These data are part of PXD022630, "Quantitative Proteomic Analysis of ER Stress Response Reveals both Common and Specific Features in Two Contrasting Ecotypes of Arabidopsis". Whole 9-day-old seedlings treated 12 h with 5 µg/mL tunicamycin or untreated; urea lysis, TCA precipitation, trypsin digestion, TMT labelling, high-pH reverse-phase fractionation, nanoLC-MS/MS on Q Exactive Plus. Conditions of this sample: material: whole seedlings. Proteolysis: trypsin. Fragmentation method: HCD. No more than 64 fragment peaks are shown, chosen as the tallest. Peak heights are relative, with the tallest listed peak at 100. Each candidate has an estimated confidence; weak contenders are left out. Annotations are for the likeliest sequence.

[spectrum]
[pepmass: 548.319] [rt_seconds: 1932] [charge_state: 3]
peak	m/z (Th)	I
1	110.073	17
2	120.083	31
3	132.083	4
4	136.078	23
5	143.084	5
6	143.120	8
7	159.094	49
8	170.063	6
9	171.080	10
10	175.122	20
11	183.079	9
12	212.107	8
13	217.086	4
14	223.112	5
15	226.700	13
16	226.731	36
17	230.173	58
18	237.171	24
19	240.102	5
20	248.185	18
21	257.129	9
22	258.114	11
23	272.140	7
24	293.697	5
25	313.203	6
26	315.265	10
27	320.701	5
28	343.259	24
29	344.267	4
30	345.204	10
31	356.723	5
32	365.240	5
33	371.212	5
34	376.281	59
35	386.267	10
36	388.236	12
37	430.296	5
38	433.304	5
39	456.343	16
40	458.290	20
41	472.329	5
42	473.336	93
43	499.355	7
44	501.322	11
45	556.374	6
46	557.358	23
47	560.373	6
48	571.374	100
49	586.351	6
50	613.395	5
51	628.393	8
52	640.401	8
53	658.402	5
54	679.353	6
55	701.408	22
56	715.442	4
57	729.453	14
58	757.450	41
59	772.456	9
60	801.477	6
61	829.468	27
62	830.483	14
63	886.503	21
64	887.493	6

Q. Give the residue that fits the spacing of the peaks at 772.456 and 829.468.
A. Gap of 57.012 observed, consistent with residue mass 57.021 for glycine (G).

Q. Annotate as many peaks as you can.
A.
m/z 175.122: y1
m/z 230.173: whole tag
m/z 272.140: y2-NH3
m/z 345.204: b1
m/z 371.212: y3-NH3
m/z 388.236: y3
m/z 430.296: a2
m/z 458.290: b2
m/z 501.322: y4
m/z 557.358: b3
m/z 640.401: b4-H2O
m/z 658.402: b4
m/z 701.408: y6
m/z 715.442: b5
m/z 772.456: b6
m/z 801.477: a7
m/z 829.468: b7
m/z 830.483: b7 M+1

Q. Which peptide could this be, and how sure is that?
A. (+229.16)-DLVTGGGIEAIVNR
Match confidence: almost certain

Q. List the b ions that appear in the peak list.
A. b1, b2, b3, b4, b5, b6 and b7.

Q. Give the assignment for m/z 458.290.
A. Ion b2 is the peak at m/z 458.290: the first 2 residues (DL), charge 1+.

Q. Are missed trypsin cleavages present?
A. Zero.